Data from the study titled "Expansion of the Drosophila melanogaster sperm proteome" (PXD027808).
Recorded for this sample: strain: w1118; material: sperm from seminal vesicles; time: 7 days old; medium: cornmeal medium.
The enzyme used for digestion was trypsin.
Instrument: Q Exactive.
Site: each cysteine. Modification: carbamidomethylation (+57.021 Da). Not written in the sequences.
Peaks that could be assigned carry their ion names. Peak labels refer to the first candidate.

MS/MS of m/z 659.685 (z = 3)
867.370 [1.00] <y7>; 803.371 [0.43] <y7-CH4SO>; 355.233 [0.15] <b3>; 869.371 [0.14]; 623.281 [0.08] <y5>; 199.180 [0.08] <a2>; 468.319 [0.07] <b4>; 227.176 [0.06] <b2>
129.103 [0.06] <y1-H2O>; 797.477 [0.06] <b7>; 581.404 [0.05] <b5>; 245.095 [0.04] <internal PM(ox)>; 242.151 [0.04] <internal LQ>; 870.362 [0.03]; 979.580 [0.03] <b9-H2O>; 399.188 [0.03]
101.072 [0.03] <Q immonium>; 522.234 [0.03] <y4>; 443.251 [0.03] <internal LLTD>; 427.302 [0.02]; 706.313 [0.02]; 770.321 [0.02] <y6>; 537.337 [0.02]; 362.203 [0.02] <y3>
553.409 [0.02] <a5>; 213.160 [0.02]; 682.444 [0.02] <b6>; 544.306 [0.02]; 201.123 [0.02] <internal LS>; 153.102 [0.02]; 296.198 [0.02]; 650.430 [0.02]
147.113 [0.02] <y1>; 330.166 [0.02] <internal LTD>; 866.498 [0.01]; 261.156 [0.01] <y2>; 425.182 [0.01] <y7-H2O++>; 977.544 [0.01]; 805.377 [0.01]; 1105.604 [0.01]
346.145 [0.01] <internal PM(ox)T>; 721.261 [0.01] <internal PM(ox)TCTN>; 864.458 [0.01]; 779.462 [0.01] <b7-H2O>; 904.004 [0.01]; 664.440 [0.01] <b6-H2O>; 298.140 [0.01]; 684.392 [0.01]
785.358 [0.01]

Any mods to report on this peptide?
Yes, the peptide bears oxidation on M12.

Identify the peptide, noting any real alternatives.
ILQLLTDLSIPM(ox)TCTNK
P(correct): 0.99

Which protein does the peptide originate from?
MIP05510p (CG12973, Q9VP43), residues 1441 to 1457.

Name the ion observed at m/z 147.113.
m/z: 147.113 | Ion: y1 | Description: the last residue (K), charge 1+